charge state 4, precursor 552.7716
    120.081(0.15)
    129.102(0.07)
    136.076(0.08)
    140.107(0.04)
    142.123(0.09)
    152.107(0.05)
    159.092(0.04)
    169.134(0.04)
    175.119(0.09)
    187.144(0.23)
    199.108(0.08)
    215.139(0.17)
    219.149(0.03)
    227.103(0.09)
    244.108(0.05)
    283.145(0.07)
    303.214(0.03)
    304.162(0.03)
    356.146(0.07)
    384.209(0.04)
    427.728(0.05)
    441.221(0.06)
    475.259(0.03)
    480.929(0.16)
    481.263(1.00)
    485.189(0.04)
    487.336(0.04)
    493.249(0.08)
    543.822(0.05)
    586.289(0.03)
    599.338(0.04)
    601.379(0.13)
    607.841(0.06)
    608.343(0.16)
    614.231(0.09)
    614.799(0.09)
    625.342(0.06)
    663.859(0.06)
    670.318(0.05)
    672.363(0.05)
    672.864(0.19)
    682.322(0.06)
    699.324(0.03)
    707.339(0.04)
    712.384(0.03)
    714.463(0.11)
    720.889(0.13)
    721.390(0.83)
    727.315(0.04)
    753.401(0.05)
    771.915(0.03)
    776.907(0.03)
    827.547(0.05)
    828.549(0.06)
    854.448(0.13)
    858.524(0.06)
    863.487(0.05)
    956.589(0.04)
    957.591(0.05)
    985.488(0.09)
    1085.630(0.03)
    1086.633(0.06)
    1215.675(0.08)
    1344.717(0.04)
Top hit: FYKENLGQGWMTQK(prop)HER (0.90)
Modified residues: propionylation on K14; Intensity explained: 20%; Bonds covered: 11 of 16; Source protein: Epoxide hydrolase 1 (EPHX1, P07099); Protein positions: 373-389
Peak labels: imm(F) at 120.081 | y6 at 854.448 | y1 at 175.119 | y9 2+ at 614.799 | y7 at 985.488 | y7 2+ at 493.249 | imm(Y) at 136.076 | a2 at 283.145 | y3 at 441.221 | b5 at 682.322 | y4 at 625.342 | y5 at 753.401 | y10-NH3 2+ at 670.318 | y6 2+ at 427.728 | y11 2+ at 707.339 | imm(W) at 159.092 | y2 at 304.162 | y8 2+ at 586.289

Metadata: Species listed for the study: Escherichia coli and Homo sapiens. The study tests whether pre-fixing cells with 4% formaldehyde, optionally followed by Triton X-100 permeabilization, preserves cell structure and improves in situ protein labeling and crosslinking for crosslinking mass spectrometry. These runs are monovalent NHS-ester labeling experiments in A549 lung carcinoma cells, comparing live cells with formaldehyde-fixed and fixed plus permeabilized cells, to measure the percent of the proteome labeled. Sample conditions: strain: A549; material: cells; treatment: 4% formaldehyde fixation; dose: 1 mM labeling reagent; time: 30 min labeling; medium: Ham's F-12K with 10% FBS. The peptides come from proteins digested with trypsin. Tandem mass spectra were obtained on Orbitrap Eclipse by means of HCD fragmentation.